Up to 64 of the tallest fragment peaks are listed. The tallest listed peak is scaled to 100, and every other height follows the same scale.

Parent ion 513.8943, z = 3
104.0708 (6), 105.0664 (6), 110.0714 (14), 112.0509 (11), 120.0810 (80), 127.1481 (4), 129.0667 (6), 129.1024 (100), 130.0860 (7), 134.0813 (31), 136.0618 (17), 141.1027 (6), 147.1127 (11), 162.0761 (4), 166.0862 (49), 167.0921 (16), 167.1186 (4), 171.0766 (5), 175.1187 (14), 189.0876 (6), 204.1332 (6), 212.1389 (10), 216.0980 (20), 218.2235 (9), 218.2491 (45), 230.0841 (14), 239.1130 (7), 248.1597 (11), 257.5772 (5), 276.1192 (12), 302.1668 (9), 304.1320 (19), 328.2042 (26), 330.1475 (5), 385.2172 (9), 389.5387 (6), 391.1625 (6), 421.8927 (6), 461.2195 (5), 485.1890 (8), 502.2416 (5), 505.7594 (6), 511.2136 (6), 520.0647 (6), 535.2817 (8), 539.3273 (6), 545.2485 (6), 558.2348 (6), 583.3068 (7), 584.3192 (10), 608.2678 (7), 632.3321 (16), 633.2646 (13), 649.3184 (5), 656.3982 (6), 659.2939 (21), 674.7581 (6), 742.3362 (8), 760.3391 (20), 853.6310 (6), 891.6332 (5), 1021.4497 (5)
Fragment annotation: {"a_1+": 129.1024, "imm F": 120.0810, "y_5+": 659.2939, "y_6+": 760.3391, "int SQ": 216.0980, "b_2+": 304.1320, "imm H": 110.0714, "b_5+": 633.2646, "y_2+": 248.1597, "y_1+": 147.1127, "y_3+": 385.2172, "y_1-NH3+": 130.0860, "int HT": 239.1130, "b_3+": 391.1625, "y_4+": 545.2485, "y_5++": 330.1475, "y_8+": 1021.4497}
Ranked matches:
* (+57.02)-VM(+15.99)SQNFTNC(+57.02)HTK [0.90]
Modifications: carbamidomethylation on the N-terminus, oxidation on M2 and carbamidomethylation on C9 | Precursor error: +0.3 ppm | Bonds covered: 10 of 11 | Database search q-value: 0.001 | Protein: Ras GTPase-activating protein-binding protein 1 (G3BP1, Q13283) | Position in protein: 65-76

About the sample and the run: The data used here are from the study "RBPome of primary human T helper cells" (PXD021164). The sample material stems from Homo sapiens. Sample details: material: CD4+ T helper cells (TH0 culture); treatment: UV crosslinking; extract: oligo-dT RNA interactome capture eluate, RNase treated. The digestion used trypsin. How were the spectra acquired? On Q Exactive HF, using HCD.